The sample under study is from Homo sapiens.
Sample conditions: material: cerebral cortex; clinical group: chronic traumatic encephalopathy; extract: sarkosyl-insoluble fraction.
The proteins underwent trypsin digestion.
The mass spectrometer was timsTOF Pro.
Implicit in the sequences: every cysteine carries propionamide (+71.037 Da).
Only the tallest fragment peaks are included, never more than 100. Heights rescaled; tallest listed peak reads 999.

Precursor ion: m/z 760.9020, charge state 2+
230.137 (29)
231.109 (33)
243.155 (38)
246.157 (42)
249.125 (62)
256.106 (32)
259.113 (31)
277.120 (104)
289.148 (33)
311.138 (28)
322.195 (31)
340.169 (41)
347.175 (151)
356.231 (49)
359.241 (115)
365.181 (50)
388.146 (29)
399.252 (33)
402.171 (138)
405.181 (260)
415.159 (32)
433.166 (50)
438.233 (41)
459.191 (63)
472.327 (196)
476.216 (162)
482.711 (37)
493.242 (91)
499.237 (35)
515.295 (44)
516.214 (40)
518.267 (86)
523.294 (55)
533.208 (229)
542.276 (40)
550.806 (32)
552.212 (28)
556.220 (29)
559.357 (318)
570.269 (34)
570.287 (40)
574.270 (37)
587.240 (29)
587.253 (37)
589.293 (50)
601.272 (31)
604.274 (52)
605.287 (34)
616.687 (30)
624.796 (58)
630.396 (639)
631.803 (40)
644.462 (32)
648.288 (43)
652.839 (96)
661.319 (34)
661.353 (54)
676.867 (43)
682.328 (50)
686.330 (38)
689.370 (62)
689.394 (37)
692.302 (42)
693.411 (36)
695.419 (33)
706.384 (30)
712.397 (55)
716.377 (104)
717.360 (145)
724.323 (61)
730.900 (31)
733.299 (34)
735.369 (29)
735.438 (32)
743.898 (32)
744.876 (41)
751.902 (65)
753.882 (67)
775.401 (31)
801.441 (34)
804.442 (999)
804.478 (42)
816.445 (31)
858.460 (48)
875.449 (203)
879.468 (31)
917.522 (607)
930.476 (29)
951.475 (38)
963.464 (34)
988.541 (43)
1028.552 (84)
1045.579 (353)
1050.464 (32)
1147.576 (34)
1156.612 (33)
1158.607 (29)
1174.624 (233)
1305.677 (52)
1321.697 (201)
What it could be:
  AQFEQLCASLLAR (high, 99%)
Explained intensity: 60%
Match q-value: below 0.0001
Protein match: Heat shock 70 kDa protein 4L (HSPA4L, O95757)
Organism: Homo sapiens
Measured neutral mass: 1519.789 Da
Residues whose order the peaks leave open: A1-Q2, A12-R13
Peaks accounted for:
804.442  y7
630.396  y6
917.522  y8
1045.579  y9
559.357  y5
405.181  int(QFE)
1174.624  y10
1321.697  y11
472.327  y4
476.216  b4
347.175  b3
717.360  b6
359.241  y3
277.120  int(FE)
716.377  y12-H2O^2
652.839  y11-NH3^2
1028.552  y9-NH3
751.902  precursor-H2O^2
459.191  b4-NH3
249.125  int(FE-CO)
523.294  y9^2
661.353  y11^2
604.274  b5
246.157  y2
1156.612  y10-H2O